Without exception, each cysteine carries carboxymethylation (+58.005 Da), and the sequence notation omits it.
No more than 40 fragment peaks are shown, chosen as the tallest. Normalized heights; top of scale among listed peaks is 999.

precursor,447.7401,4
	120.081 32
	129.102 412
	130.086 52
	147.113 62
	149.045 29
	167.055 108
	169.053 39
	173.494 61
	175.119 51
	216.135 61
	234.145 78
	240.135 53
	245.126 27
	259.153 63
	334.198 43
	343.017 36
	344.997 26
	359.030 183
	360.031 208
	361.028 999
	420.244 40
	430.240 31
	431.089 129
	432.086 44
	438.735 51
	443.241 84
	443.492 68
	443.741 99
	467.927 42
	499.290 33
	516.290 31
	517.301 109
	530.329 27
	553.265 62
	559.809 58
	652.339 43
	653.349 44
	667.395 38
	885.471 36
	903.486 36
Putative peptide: EEKPSVSKEEKPSVSK
ID confidence: 99%
Precursor mass error: +0.0 ppm
Share of listed intensity explained: 39%
Backbone bonds with an ion: 8 of 15
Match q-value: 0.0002
Protein: Band 4.1-like protein 2 (EPB41L2, O43491)
Residues: 145-160
Species: Homo sapiens
Precursor neutral mass: 1786.931 Da
Residues whose order the peaks leave open: E1-K3, P4-V6, E9-K11, S13-V14
Matched peaks: {"y1-H2O": 129.102, "y1-NH3": 130.086, "y1": 147.113, "y2-H2O": 216.135, "y2": 234.145, "y5^2": 259.153, "y4": 420.244, "b8^2": 443.241, "precursor-NH3^4": 443.492, "precursor-NH3^4 M+1": 443.741, "y13^3": 467.927, "y5-H2O": 499.290, "y9^2": 516.290, "y5": 517.301, "b5-H2O": 553.265, "y10^2": 559.809, "b6-H2O": 652.339, "b8": 885.471, "y8": 903.486}

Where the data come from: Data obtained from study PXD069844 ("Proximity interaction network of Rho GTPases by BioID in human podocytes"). Sample from Homo sapiens. The sample: material: immortalized podocytes, streptavidin pulldown; treatment: BioID bait Rac1; genotype: nucleotide-free mutant. Proteins were proteolysed with trypsin. Spectra were acquired on Orbitrap Fusion.